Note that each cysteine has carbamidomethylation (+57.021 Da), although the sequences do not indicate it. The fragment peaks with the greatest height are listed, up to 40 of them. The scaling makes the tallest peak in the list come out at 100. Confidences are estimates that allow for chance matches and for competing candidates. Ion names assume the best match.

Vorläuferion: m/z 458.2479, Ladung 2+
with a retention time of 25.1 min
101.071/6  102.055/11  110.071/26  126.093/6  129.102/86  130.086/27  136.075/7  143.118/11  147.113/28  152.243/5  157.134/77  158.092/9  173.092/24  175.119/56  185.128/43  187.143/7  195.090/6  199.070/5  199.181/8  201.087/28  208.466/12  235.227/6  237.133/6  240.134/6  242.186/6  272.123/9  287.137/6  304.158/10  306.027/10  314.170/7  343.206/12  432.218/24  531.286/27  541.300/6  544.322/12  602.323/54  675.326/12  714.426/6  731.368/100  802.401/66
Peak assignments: 175.119 y1, 304.158 y2, 432.218 y3, 531.286 y4, 602.323 y5, 731.368 y6, 802.401 y7, 185.128 b2, 314.170 b3, 158.092 y1-NH3, 287.137 y2-NH3, 157.134 a2, 173.092 AE-CO internal, 201.087 AE internal, 272.123 AEA internal, 101.071 Imm-Q, 102.055 Imm-E
Possible sequences:
  LAEAVQER [confident]
Formula: C38H66N12O14; Calculated monoisotopic mass: 914.4821 Da; Mass error: -1.0 ppm; Bonds covered: 7 of 7; Taxon: Homo sapiens; Precursor neutral mass: 914.481 Da; Order not fixed by the main ion series: none

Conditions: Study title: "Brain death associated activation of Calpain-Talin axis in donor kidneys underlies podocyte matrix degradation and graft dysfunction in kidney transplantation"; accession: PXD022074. organism=Homo sapiens. Recorded for this sample: run type: fraction series; material: kidney cortex biopsy, pooled; fraction: gel slice 10. Proteins were subjected to digestion with trypsin. The spectra were recorded on Q Exactive HF.